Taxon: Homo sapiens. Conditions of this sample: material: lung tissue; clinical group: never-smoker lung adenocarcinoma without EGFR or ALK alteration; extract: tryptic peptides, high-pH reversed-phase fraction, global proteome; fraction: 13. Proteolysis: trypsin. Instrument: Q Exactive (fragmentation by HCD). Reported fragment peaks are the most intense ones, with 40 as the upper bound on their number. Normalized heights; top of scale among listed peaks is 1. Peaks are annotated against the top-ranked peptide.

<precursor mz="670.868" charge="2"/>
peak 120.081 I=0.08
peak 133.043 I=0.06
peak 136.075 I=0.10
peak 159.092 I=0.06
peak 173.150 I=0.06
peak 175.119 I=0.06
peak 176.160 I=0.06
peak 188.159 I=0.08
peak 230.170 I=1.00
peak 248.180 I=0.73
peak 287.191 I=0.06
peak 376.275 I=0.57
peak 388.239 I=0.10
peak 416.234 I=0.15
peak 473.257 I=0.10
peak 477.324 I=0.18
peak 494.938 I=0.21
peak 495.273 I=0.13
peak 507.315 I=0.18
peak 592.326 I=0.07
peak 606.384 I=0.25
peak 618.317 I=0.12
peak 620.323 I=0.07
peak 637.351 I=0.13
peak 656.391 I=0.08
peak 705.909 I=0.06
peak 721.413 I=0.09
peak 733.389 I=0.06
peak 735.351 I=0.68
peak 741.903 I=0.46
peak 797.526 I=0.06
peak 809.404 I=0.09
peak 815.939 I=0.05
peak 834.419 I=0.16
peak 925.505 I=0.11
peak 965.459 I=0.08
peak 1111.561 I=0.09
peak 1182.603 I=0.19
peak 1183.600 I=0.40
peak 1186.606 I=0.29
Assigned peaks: [(376.275, "y1 +K[+229.1629]"), (507.315, "y2 +M"), (606.384, "y3 +V"), (721.413, "y4 +D"), (925.505, "y6 +GF"), (287.191, "b1 +[+229.1629]-G"), (416.234, "b2 +E"), (473.257, "b3 +G"), (620.323, "b4 +F"), (735.351, "b5 +D"), (834.419, "b6 +V"), (965.459, "b7 +M"), (388.239, "a2"), (592.326, "a4"), (120.081, "immonium F"), (230.170, "cleaved tag")]
Top hit: [+229.1629]-GEGFDVMK[+229.1629], probability 0.99
Elemental formula: C54[13C]8H99N11[15N]2O17S; Monoisotopic mass: 1339.7212 Da; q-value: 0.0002; Protein: Developmentally-regulated GTP-binding protein 2 (DRG2, P55039); Residues: 52-59; Measured neutral mass: 1339.721 Da